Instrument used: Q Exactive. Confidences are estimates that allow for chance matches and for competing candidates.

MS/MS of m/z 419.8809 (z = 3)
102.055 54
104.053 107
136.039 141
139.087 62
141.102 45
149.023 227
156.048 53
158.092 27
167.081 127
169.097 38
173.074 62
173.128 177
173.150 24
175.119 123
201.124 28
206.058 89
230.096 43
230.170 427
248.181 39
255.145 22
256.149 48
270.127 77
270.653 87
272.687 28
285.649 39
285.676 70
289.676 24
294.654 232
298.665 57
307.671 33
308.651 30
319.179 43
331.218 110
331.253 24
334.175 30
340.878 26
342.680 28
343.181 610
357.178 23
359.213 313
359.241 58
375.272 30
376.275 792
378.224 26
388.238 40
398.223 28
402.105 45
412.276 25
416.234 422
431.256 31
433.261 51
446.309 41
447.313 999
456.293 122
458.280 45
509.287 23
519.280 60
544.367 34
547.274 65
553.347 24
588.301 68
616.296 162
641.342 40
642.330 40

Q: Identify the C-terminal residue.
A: Lysine, K.

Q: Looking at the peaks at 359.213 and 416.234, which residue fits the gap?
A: The two peaks differ by 57.021; this matches glycine (G), residue mass 57.021.

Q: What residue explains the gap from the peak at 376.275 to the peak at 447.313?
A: The spacing comes out at 71.038. That corresponds to alanine (A), residue mass 71.037.

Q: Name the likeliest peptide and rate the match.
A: (tmt)-EGMS(ph)PAK(tmt) [very high]

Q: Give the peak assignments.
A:
imm(E): 102.055
imm(M): 104.053
internal-PA-CO: 141.102
internal-PA: 169.097
intact tag: 230.170
y3++: 272.687
a1: 331.218
b1: 359.213
y1: 376.275
a2: 388.238
b2-H2O: 398.223
b2: 416.234
y2: 447.313
a3: 519.280
y3: 544.367
b3: 547.274
b4-H3PO4: 616.296

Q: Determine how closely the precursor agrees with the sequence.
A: The calculated value is m/z 419.8820, and the resulting error is -2.6 ppm.

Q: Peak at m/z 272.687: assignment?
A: The peak at m/z 272.687 is y3++: the last 3 residues (PAK), charge 2+.

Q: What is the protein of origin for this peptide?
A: Serine/threonine-protein kinase PRP4 homolog (PRP4K, Q13523), residues 90 to 96.

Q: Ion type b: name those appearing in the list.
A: b1, b2 and b3.